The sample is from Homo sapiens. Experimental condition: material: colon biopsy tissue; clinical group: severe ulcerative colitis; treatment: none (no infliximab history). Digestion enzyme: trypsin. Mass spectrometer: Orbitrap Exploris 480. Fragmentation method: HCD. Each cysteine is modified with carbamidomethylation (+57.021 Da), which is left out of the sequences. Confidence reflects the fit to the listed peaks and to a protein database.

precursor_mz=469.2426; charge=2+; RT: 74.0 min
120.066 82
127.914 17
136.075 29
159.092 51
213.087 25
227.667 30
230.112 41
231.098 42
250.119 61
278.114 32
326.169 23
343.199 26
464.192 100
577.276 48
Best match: NYWLLQT
ID confidence: secure
Not ruled out: none
Modifications: none
Mass error: +0.1 ppm
Intensity explained: 84%
Backbone bonds with an ion: 4 of 6
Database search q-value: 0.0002
Order not shown by the fragments: N1-Y2, L5-Q6
Peak identities: 120.07 is y1 | 136.08 is Imm-Y | 159.09 is Imm-W | 230.11 is y2-H2O | 231.10 is y2-NH3 | 250.12 is a2 | 278.11 is b2 | 343.20 is y3-H2O | 464.19 is b3 | 577.28 is b4